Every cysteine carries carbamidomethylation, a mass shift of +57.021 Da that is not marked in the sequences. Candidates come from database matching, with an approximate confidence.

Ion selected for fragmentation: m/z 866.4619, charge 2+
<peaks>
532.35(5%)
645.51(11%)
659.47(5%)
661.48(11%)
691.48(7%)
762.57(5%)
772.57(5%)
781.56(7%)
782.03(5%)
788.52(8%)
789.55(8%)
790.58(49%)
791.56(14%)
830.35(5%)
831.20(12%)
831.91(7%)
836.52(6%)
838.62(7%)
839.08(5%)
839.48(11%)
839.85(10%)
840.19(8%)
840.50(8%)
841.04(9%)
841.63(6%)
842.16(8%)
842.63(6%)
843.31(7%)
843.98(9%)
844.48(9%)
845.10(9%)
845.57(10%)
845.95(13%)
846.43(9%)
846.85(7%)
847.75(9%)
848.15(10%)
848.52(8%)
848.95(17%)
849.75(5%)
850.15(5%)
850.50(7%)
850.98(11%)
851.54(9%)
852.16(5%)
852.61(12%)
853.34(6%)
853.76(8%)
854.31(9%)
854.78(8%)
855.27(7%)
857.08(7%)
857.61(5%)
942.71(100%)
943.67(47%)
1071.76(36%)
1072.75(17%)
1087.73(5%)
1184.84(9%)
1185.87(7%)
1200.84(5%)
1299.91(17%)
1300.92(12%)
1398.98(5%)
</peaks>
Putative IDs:
1. AVYVDLEPTVID(me)EVR	0.50
2. AVYVDLEPTVIDE(me)VR	0.35
The fragments leave the site open.
Identified fragments (best match): 532.35 (y4), 645.51 (y5), 845.57 (y7), 942.71 (y8), 1071.76 (y9), 1184.84 (y10), 1299.91 (y11), 1398.98 (y12), 781.56 (y13 2+), 831.20 (y14 2+), 661.48 (b6), 790.58 (b7), 1087.73 (b10), 1200.84 (b11), 772.57 (b7-H2O), 762.57 (a7), 857.61 (prec-H2O 2+), 791.56 (b7 M+1), 943.67 (y8 M+1), 1072.75 (y9 M+1), 1185.87 (y10 M+1), 1300.92 (y11 M+1)

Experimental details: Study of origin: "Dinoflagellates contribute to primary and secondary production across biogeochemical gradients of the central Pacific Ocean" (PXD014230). Recorded for this sample: organism: marine plankton community; material: particulate biomass on filter; setting: 300 m depth; station: 5. Peptides were generated by digestion with trypsin. Spectra from Orbitrap Fusion. MS2 resolution: low (0.5 m/z tolerance).